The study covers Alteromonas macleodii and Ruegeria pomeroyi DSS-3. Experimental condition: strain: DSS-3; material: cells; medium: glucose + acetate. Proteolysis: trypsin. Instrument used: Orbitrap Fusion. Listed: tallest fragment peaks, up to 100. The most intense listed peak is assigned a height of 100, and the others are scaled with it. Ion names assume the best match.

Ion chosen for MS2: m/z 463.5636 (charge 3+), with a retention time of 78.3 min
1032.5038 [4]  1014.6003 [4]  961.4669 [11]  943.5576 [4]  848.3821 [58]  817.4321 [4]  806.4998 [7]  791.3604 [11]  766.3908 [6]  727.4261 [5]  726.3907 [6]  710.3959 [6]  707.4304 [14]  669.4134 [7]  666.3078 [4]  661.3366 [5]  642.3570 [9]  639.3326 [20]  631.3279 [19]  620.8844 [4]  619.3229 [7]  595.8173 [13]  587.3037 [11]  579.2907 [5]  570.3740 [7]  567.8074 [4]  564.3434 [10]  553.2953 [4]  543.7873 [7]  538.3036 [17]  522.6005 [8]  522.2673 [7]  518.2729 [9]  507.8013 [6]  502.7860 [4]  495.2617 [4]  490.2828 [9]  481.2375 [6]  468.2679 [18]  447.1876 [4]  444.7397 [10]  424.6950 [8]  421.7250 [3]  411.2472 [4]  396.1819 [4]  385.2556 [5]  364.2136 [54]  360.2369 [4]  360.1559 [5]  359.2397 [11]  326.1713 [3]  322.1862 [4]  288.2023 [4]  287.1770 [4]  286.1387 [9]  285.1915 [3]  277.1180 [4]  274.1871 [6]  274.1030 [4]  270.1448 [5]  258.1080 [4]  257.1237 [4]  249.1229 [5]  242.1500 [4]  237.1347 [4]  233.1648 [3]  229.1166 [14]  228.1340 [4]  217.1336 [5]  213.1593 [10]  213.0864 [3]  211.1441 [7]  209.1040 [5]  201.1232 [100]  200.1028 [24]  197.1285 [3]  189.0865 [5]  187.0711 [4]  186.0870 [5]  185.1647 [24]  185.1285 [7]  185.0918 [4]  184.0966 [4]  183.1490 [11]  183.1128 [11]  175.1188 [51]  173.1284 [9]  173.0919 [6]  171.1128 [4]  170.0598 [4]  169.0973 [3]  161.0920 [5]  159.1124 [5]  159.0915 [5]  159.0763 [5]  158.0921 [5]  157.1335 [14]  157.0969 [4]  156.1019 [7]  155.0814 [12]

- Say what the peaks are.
  y1	175.1188
y2	274.1871
y3	411.2472
y4	468.2679
y5	631.3279
y6	791.3604
y6(2+)	396.1819
y7	848.3821
y7(2+)	424.6950
y8	961.4669
y8(2+)	481.2375
y9	1032.5038
b2	229.1166
b3	286.1387
y1-NH3	158.0921
a2	201.1232
int(GAA)	200.1028
int(LGA)	242.1500

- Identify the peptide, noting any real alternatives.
  DLGAALGC[Carbamidomethyl]YGHVR
Assignment confidence: 99%
Probably co-isolated: STVIDPIIAHVHGKPIR (4+, m/z 464.02): b2 189.0865, y2 288.2023, y3 385.2556, y5 570.3740, y6 707.4304, y7 806.4998, y8 943.5576, y9 1014.6003